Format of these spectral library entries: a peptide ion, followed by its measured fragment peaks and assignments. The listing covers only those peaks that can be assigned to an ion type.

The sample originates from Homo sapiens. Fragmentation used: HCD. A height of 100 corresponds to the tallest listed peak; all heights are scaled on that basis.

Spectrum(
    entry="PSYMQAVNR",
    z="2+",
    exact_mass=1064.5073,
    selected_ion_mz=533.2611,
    ions=[(136.08, 35, "imm Y"), (157.10, 44, "a(2)"), (167.08, 11, "b(2)-18"), (175.12, 16, "y(1)"), (185.09, 38, "b(2)"), (289.16, 7, "y(2)"), (330.14, 15, "b(3)-18"), (348.15, 14, "b(3)"), (388.23, 8, "y(3)"), (459.27, 27, "y(4)"), (570.30, 10, "y(5)-17"), (587.32, 39, "y(5)"), (718.37, 70, "y(6)"), (881.43, 100, "y(7)"), (950.44, 9, "y(8)-18"), (951.43, 10, "y(8)-17"), (968.46, 99, "y(8)")]
)
Confidence: 99%

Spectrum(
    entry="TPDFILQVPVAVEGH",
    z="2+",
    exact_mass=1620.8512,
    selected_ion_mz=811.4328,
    ions=[(110.07, 9, "imm H"), (120.08, 18, "imm F"), (156.08, 21, "y(1)"), (171.11, 7, "a(2)"), (199.11, 6, "b(2)"), (213.10, 8, "y(2)"), (263.10, 4, "int DF"), (296.12, 4, "b(3)-18"), (300.15, 4, "int AVE"), (314.13, 18, "b(3)"), (324.13, 8, "y(3)-18"), (342.14, 17, "y(3)"), (360.15, 25, "int PDF"), (433.21, 8, "a(4)"), (441.21, 8, "y(4)"), (443.19, 8, "b(4)-18"), (461.20, 37, "b(4)"), (473.24, 9, "int PDFI"), (496.28, 7, "int PVAVE"), (512.25, 21, "y(5)"), (546.29, 25, "a(5)"), (553.29, 6, "int PVAVEG"), (574.29, 29, "b(5)"), (690.35, 5, "y(7)-18"), (708.37, 100, "y(7)"), (714.38, 8, "int PDFILQ"), (807.43, 29, "y(8)"), (815.43, 8, "b(7)"), (914.50, 19, "b(8)"), (918.47, 9, "y(9)-17"), (935.48, 16, "y(9)"), (1048.57, 43, "y(10)"), (1161.67, 8, "y(11)")]
)
Confidence: 99%

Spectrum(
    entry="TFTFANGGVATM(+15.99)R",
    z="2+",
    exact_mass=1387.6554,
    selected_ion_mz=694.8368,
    ions=[(112.09, 2, "imm R-17"), (120.08, 37, "imm F"), (157.11, 2, "y(1)-18"), (158.09, 2, "y(1)-17"), (175.12, 11, "y(1)"), (191.12, 3, "int FA-28"), (219.11, 3, "int FA"), (221.13, 100, "a(2)"), (231.11, 7, "b(2)-18"), (249.12, 42, "b(2)"), (302.15, 3, "int TFA-18"), (320.16, 4, "int TFA"), (332.16, 20, "b(3)-18"), (350.17, 10, "b(3)"), (359.21, 3, "y(3)-64"), (406.18, 2, "y(3)-17"), (423.20, 3, "y(3)"), (430.24, 7, "y(4)-64"), (494.24, 5, "y(4)"), (586.33, 6, "y(6)-64"), (643.35, 16, "y(7)-64"), (650.33, 4, "y(6)"), (707.35, 7, "y(7)"), (757.40, 32, "y(8)-64"), (821.40, 8, "y(8)"), (828.44, 33, "y(9)-64"), (892.43, 9, "y(9)"), (975.50, 18, "y(10)-64"), (1039.50, 3, "y(10)"), (1076.55, 17, "y(11)-64"), (1140.55, 2, "y(11)")]
)
Confidence: 99%

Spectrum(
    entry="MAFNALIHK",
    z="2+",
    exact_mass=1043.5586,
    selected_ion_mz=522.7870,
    ions=[(104.05, 65, "imm M"), (110.07, 25, "imm H"), (120.08, 91, "imm F"), (129.10, 18, "y(1)-18"), (130.09, 15, "y(1)-17"), (147.11, 23, "y(1)"), (157.13, 7, "int AL-28"), (175.09, 100, "a(2)"), (185.13, 4, "int AL"), (191.12, 15, "int AF-28"), (203.09, 69, "b(2)"), (219.11, 7, "int AF"), (234.12, 6, "int FN-28"), (251.15, 13, "int IH"), (262.12, 16, "int FN"), (266.16, 32, "y(2)-18"), (284.17, 75, "y(2)"), (299.17, 10, "int NAL"), (333.16, 16, "int AFN"), (350.15, 9, "b(3)"), (397.26, 23, "y(3)"), (404.19, 7, "int AFNA"), (413.23, 7, "y(7)-17^2+"), (421.75, 21, "y(7)^2+"), (446.24, 10, "int FNAL"), (457.27, 10, "y(8)^2+"), (510.34, 19, "y(4)"), (581.38, 32, "y(5)"), (678.39, 9, "y(6)-17"), (695.42, 55, "y(6)"), (761.40, 4, "b(7)"), (825.47, 8, "y(7)-17"), (842.49, 69, "y(7)"), (896.51, 5, "y(8)-17"), (913.53, 42, "y(8)")]
)
Confidence: 99%